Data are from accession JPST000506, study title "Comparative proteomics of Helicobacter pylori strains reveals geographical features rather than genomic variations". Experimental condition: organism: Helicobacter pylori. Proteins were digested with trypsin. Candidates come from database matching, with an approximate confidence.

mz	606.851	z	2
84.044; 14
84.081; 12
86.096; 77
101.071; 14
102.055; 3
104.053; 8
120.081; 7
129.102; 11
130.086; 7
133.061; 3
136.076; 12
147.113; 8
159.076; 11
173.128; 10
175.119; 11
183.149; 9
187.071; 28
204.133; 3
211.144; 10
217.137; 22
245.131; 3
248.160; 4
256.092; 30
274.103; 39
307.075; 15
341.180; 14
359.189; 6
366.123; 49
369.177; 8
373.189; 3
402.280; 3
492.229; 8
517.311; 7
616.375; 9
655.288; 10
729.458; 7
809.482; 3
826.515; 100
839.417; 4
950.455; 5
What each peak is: E-H2O immonium 84.04; K-NH3 immonium 84.08; L/I immonium 86.10; E immonium 102.06; a2+ 159.08; y1+ 175.12; int. IP-CO 183.15; b2+ 187.07; int. IP 211.14; b3-H2O+ 256.09; b3+ 274.10; b4-H2O+ 369.18; y3+ 402.28; y4+ 517.31; y5+ 616.38; y6+ 729.46; y7-NH3+ 809.48; y7+ 826.52
Plausible peptides:
1. GESIPLVDVKR - confident
PTMs: none
Chemical formula: C53H93N15O17
Calculated mass: 1211.6874 Da
Intensity explained: 63%
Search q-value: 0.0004
Source protein: Chemotaxis protein CheV2 (cheV2, O25337)
Location: 69-79
Protein's organism: Helicobacter pylori
Observed mass: 1211.687 Da